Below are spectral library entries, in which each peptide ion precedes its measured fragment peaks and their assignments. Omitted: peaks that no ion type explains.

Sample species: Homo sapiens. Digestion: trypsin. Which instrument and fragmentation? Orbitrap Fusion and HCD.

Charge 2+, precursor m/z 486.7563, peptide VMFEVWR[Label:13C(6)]
120.080; I=11 [immonium F]
159.090; I=7 [immonium W]
181.139; I=11 [y1]
203.121; I=33 [a2]
231.117; I=9 [b2]
277.117; I=10 [int FE]
466.287; I=15 [y3]
595.329; I=26 [y4]
742.397; I=100 [y5]
873.436; I=23 [y6]
Estimated confidence: near certain, 99%